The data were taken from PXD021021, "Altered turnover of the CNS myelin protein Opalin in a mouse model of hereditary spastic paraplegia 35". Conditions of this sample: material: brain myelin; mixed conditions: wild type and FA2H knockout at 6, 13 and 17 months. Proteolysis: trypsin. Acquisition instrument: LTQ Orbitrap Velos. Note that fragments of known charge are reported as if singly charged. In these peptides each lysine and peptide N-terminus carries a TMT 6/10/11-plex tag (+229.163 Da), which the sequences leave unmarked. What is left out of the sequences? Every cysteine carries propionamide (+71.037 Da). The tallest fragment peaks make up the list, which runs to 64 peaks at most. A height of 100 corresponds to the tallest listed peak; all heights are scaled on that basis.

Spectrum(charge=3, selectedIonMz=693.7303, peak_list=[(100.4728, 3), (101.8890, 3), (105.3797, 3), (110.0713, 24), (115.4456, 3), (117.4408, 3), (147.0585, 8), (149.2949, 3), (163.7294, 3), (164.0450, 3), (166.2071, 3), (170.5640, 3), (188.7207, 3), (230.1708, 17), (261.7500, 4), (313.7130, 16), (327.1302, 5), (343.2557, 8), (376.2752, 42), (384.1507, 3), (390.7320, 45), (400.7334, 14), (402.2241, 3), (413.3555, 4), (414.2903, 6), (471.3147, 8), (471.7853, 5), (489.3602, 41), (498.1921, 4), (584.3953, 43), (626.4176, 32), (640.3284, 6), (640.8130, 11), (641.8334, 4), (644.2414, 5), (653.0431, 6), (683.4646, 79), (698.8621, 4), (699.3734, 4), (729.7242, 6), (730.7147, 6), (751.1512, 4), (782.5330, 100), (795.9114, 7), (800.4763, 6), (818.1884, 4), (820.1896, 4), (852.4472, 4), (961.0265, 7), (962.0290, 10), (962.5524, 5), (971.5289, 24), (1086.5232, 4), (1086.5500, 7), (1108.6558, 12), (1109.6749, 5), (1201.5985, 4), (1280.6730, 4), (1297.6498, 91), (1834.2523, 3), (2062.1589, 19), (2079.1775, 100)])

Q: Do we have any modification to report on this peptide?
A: No modification to report.

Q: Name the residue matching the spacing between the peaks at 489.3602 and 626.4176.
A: Between the peaks lies a gap of 137.0574, matching histidine (H), for which the residue mass is 137.0589.

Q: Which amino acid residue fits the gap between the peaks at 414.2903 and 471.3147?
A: The peaks are 57.0244 apart, matching glycine (G) with residue mass 57.0215.

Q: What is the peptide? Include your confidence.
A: LAGIVVPNDGNCHLK
Reliability: firm

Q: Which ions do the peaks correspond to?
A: 376.28 = y1 | 489.36 = y2 | 626.42 = y3 | 313.71 = y3++ | 400.73 = y4++ | 971.53 = y6 | 1086.55 = y7 | 1297.65 = y9 | 698.86 = y10++ | 343.26 = b1 | 414.29 = b2 | 471.31 = b3 | 584.40 = b4 | 683.46 = b5 | 782.53 = b6 | 1108.66 = b9 | 795.91 = b13++ | 640.33 = y9-H2O++ | 640.81 = y9-NH3++ | 2079.18 = precursor | 327.13 = PND internal | 384.15 = PNDG internal | 498.19 = PNDGN internal | 110.07 = H immonium | 230.17 = tag ion